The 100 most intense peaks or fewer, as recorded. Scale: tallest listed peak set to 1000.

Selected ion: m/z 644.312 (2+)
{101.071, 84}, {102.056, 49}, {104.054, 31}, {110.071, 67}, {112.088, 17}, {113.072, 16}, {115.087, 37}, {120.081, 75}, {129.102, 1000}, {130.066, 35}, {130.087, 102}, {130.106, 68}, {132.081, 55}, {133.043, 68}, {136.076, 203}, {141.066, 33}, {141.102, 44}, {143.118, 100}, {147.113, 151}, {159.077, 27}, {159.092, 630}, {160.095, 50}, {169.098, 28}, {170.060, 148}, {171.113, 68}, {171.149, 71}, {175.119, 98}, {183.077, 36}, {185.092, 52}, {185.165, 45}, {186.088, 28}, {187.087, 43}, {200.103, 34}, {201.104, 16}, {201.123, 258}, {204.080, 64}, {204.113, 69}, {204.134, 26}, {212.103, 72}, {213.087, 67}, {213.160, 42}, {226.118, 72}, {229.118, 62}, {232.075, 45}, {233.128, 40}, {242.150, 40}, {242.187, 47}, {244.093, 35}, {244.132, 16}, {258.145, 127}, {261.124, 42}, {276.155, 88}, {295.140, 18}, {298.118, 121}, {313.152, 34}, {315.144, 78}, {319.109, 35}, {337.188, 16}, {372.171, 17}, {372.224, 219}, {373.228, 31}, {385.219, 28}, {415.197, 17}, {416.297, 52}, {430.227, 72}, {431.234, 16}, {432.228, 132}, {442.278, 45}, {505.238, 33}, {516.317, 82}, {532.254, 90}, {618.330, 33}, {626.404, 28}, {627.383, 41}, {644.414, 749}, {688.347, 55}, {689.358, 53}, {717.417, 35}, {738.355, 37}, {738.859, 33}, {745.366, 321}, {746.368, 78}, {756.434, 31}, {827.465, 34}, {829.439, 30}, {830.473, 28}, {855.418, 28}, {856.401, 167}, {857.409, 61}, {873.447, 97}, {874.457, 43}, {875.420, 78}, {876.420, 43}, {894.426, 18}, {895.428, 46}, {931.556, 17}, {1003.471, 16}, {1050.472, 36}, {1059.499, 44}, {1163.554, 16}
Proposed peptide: DIWQGGVC(cam)PQK, probability 99%
Bonds covered: 7 of 10; Protein: Neurotrypsin (PRSS12, P56730); Order taken from the database: D1-I2, G6-V7, P9-Q10
Peak annotations: 147.113 is y1, 372.224 is y3, 532.254 is y4, 688.347 is y6, 745.366 is y7, 1059.499 is y9, 229.118 is b2, 415.197 is b3, 129.102 is y1-H2O, 130.087 is y1-NH3, 258.145 is y2-NH3, 856.401 is y8-NH3, 738.355 is b7-H2O, 201.123 is a2, 101.071 is Q immonium, 133.043 is C(cam) immonium, 159.092 is W immonium, 130.106 is y1-H2O isotope, 160.095 is W immonium isotope, 373.228 is y3 isotope, 746.368 is y7 isotope, 857.409 is y8-NH3 isotope

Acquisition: Source organism: Homo sapiens. enzyme=trypsin. Fragmentation by HCD.